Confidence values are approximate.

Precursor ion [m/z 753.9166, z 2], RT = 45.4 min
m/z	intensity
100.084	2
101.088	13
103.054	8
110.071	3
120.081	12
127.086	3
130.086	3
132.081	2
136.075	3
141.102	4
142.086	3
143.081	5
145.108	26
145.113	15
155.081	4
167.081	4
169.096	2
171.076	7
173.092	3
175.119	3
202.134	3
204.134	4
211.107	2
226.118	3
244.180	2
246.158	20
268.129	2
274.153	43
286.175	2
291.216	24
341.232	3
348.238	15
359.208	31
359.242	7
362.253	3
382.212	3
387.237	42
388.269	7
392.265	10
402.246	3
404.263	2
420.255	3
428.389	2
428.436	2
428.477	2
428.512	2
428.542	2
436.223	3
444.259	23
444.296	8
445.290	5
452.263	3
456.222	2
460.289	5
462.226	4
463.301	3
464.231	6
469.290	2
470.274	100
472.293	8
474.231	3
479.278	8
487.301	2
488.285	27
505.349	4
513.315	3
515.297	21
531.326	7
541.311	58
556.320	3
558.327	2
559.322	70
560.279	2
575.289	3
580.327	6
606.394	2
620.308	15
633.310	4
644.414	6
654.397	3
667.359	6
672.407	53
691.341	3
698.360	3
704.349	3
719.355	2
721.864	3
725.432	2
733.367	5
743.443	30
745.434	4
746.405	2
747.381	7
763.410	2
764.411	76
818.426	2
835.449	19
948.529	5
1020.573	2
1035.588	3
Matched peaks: 291.216: y1 +K(+144.10); 479.278: y2 +M(+57.02); 580.327: y3 +T; 667.359: y4 +S; 764.411: y5 +P; 835.449: y6 +A; 948.529: y7 +L; 274.153: b1 +(+144.10)-E; 387.237: b2 +I; 488.285: b3 +T; 559.322: b4 +A; 672.407: b5 +L; 743.443: b6 +A; 746.405: y5-H2O; 747.381: y5-NH3; 818.426: y6-NH3; 470.274: b3-H2O; 541.311: b4-H2O; 654.397: b5-H2O; 725.432: b6-H2O; 246.158: a1; 359.242: a2; 460.289: a3; 531.326: a4; 644.414: a5; 141.102: internal-AP-CO; 155.081: internal-TA-H2O; 169.096: internal-AP; 173.092: internal-TA; 286.175: internal-ITA
Proposed peptide: (+144.10)-EITALAPSTM(+57.02)K(+144.10) (90%)
PTMs: an iTRAQ 4-plex tag on the N-terminus, carbamidomethylation on M10 and an iTRAQ 4-plex tag on K11; Elemental formula: C60[13C]6H115N15[15N]2O20S; Calculated monoisotopic mass: 1505.8367 Da; Mass error: -12.0 ppm; Precursor neutral mass: 1505.819 Da; Order taken from the database: none

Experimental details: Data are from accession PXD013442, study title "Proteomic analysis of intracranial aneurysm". Biological source: Homo sapiens. Recorded for this sample: material: brain vessel tissue; groups in itraq mix: control and three intracranial aneurysm subgroups (pooled). Digestion: trypsin. MS2 spectra: HCD, acquired on LTQ Orbitrap.